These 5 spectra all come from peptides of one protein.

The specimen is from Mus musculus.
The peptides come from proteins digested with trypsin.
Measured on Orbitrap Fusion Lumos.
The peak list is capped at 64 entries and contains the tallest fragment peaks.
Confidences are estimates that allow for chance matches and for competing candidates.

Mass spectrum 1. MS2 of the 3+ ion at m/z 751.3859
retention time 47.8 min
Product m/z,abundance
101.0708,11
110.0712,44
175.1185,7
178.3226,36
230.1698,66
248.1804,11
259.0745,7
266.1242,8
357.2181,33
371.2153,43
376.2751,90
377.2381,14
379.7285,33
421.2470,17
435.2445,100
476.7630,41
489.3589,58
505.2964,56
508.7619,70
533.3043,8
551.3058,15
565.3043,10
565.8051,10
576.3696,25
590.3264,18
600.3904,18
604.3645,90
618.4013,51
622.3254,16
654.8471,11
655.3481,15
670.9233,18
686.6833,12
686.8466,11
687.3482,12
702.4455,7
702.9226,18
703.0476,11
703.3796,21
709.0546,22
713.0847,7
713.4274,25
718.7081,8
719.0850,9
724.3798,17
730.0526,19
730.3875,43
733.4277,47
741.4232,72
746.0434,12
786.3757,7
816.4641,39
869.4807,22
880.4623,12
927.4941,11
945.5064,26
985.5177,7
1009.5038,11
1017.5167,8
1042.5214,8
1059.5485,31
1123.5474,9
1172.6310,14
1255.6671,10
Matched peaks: 376.2751 -> y1, 489.3589 -> y2, 618.4013 -> y3, 733.4277 -> y4, 880.4623 -> y5, 1009.5038 -> y6, 1123.5474 -> y7, 377.2381 -> b1, 505.2964 -> b2, 604.3645 -> b3, 741.4232 -> b4, 371.2153 -> b4^2, 869.4807 -> b5, 435.2445 -> b5^2, 508.7619 -> b6^2, 565.3043 -> b7^2, 622.3254 -> b8^2, 686.8466 -> b9^2, 600.3904 -> y3-H2O, 816.4641 -> y5-CH4SO, 945.5064 -> y6-CH4SO, 1059.5485 -> y7-CH4SO, 1172.6310 -> y8-CH4SO, 576.3696 -> a3, 713.4274 -> a4, 730.0526 -> parent-CH4SO^3, 266.1242 -> internal HQ, 101.0708 -> Q immonium, 110.0712 -> H immonium, 230.1698 -> intact tag, 565.8051 -> b7^2+i, 687.3482 -> b9^2+i, 730.3875 -> parent-CH4SO^3+i
Candidates, best first: {"[+229.1629]-FQVHQM[+15.9949]LNEM[+15.9949]DELK[+229.1629]": "very strong, 99%"}

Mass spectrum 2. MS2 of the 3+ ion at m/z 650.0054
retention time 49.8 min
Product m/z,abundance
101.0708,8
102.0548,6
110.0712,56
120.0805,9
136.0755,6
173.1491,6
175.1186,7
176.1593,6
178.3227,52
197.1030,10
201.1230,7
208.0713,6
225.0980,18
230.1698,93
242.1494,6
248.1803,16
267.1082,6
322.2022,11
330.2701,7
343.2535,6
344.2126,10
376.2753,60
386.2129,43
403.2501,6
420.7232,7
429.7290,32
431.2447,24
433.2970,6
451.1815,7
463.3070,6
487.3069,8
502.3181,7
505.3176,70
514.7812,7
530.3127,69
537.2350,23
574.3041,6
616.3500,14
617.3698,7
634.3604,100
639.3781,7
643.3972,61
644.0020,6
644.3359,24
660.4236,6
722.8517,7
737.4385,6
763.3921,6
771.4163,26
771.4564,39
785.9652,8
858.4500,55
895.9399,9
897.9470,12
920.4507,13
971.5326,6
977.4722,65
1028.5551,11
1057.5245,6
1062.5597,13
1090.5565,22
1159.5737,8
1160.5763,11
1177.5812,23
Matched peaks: 376.2753 -> y1, 505.3176 -> y2, 634.3604 -> y3, 771.4163 -> y4, 386.2129 -> y4^2, 858.4500 -> y5, 429.7290 -> y5^2, 971.5326 -> y6, 1028.5551 -> y7, 514.7812 -> y7^2, 344.2126 -> b1, 431.2447 -> b2, 530.3127 -> b3, 643.3972 -> b4, 771.4564 -> b5, 920.4507 -> b6, 977.4722 -> b7, 1090.5565 -> b8, 1177.5812 -> b9, 487.3069 -> y2-H2O, 616.3500 -> y3-H2O, 420.7232 -> y5-H2O^2, 1159.5737 -> b9-H2O, 403.2501 -> a2, 502.3181 -> a3, 1062.5597 -> a8, 644.0020 -> parent-H2O^3, 644.3359 -> parent-NH3^3, 197.1030 -> internal SH-CO, 201.1230 -> internal IS, 225.0980 -> internal SH, 242.1494 -> internal LQ, 267.1082 -> internal HE, 101.0708 -> Q immonium, 102.0548 -> E immonium, 110.0712 -> H immonium, 230.1698 -> intact tag, 1160.5763 -> b9-H2O+i
Candidates, best first: {"[+229.1629]-NSVLQC[+45.9877]GISHEEK[+229.1629]": "very strong, 99%"}

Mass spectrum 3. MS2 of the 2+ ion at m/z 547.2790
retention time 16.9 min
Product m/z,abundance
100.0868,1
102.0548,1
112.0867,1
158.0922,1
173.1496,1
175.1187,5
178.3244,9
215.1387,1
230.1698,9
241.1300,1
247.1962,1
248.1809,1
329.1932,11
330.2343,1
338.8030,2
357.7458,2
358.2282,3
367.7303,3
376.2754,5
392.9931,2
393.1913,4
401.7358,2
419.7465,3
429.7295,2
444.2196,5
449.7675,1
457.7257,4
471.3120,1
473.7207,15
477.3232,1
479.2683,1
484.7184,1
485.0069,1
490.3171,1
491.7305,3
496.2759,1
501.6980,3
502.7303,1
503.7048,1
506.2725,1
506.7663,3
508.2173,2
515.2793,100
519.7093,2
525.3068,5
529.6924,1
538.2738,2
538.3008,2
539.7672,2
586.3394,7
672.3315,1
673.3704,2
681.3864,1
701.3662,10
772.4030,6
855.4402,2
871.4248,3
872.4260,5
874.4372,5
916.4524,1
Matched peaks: 175.1187 -> y1, 393.1913 -> y3, 508.2173 -> y4, 358.2282 -> b1, 471.3120 -> b2, 586.3394 -> b3, 701.3662 -> b4, 772.4030 -> b5, 158.0922 -> y1-NH3, 329.1932 -> y3-CH4SO, 444.2196 -> y4-CH4SO, 672.3315 -> y6-CH4SO, 855.4402 -> b6-CH4SO, 330.2343 -> a1, 673.3704 -> a4, 515.2793 -> parent-CH4SO^2, 538.2738 -> parent-H2O^2, 112.0867 -> R-NH3 immonium, 230.1698 -> intact tag
Candidates, best first: {"[+229.1629]-QIDDAM[+15.9949]R": "very strong, 99%"}

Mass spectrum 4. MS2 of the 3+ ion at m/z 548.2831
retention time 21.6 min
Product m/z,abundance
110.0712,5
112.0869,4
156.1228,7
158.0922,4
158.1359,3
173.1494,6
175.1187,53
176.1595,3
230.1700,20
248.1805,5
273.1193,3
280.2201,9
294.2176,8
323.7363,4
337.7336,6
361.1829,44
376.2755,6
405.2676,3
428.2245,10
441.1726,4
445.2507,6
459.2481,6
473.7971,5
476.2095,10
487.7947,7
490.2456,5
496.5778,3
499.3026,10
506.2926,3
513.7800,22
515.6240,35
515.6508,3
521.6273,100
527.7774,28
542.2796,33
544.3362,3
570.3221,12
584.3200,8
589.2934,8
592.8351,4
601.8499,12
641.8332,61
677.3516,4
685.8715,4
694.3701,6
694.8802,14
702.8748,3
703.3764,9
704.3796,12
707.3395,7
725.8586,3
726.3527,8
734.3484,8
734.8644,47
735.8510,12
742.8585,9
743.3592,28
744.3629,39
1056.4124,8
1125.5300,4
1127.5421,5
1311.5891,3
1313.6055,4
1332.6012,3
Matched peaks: 175.1187 -> y1, 361.1829 -> y3, 476.2095 -> y4, 589.2934 -> y5, 726.3527 -> y6, 1056.4124 -> y8, 294.2176 -> b1^2, 337.7336 -> b2^2, 459.2481 -> b3^2, 527.7774 -> b4^2, 584.3200 -> b5^2, 641.8332 -> b6^2, 677.3516 -> b7^2, 734.8644 -> b8^2, 158.0922 -> y1-NH3, 273.1193 -> y2-NH3, 725.8586 -> b8-H2O^2, 515.6240 -> parent-H3PO4^3, 542.2796 -> parent-H2O^3, 110.0712 -> H immonium, 112.0869 -> R-NH3 immonium, 230.1700 -> intact tag
Candidates, best first: {"[+229.1629]-K[+229.1629]SY[+79.9663]HIDADR": "very strong, 99%"}

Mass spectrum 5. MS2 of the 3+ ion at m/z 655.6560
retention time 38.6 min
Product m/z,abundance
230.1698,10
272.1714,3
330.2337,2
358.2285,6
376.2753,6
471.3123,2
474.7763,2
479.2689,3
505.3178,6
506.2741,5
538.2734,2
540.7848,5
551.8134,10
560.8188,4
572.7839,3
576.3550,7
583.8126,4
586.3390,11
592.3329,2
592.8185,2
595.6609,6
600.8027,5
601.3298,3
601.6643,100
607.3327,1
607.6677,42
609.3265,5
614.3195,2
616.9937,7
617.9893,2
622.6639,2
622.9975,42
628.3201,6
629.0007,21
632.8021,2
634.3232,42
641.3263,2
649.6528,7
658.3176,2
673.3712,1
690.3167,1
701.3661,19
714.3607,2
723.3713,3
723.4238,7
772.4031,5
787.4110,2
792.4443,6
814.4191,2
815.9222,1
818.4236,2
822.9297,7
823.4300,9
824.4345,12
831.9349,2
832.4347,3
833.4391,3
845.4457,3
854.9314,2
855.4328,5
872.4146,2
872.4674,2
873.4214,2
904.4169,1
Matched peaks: 376.2753 -> y1, 505.3178 -> y2, 576.3550 -> y3, 723.4238 -> y4, 632.8021 -> y8^2, 690.3167 -> y9^2, 358.2285 -> b1, 471.3123 -> b2, 586.3390 -> b3, 701.3661 -> b4, 772.4031 -> b5, 538.2734 -> b7^2, 792.4443 -> y5-H3PO4, 872.4146 -> y5-H2O, 474.7763 -> y6-H3PO4^2, 583.8126 -> y8-H3PO4^2, 600.8027 -> y8-CH4SO^2, 641.3263 -> y9-H3PO4^2, 658.3176 -> y9-CH4SO^2, 572.7839 -> b8-H3PO4^2, 330.2337 -> a1, 673.3712 -> a4, 622.9975 -> parent-H3PO4^3, 634.3232 -> parent-CH4SO^3, 649.6528 -> parent-H2O^3, 230.1698 -> intact tag
Candidates, best first: {"[+229.1629]-QIDDAM[+15.9949]RS[+79.9663]FAEK[+229.1629]": "very strong, 99%"}

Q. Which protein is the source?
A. AMP deaminase 1 (Ampd1, Q3V1D3).

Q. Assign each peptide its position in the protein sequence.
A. QIDDAMR (12-18), QIDDAMRSFAEK (12-23), FQVHQMLNEMDELK (269-282), KSYHIDADR (319-327), NSVLQCGISHEEK (683-695).

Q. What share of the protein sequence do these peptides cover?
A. Sequence coverage is 6% (48 of 745 residues).